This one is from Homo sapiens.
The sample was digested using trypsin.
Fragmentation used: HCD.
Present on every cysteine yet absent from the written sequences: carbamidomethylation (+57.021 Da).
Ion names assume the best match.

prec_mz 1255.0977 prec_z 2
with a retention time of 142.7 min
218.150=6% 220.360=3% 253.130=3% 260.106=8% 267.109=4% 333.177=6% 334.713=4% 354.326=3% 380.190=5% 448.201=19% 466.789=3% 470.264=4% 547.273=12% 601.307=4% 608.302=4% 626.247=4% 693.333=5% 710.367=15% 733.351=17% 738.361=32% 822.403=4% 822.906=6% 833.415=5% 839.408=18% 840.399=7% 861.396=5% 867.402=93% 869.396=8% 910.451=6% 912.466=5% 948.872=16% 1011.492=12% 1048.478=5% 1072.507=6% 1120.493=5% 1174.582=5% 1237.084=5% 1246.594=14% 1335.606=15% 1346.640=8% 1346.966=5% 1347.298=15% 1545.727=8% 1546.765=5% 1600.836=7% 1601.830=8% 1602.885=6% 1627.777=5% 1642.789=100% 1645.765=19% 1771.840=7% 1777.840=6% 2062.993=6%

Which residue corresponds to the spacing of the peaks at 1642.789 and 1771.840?
Gap of 129.051 observed, consistent with residue mass 129.043 for glutamate (E).

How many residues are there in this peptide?
It contains 21 residues.

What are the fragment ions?
218.150,y2
333.177,y3
448.201,y4
547.273,y5
733.351,y6
861.396,y7
1120.493,y9
1335.606,y11
1545.727,y13
1642.789,y14
1771.840,y15
1011.492,y17^2+
260.106,b2
601.307,b5
738.361,b6
867.402,b7
1174.582,b10
710.367,a6
839.408,a7
1246.594,p-NH3^2+
267.109,int. HE
380.190,int. LHE

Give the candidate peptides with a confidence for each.
MQLDLHEPPLSQCVQWVDDAK
Match probability: 0.99
Alternative assignments: none in contention

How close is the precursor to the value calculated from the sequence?
Against the calculated m/z of 1255.0961, the error is +1.2 ppm.

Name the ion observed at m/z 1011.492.
It is y17^2+ at m/z 1011.492: the last 17 residues (LHEPPLSQCVQWVDDAK), charge 2+.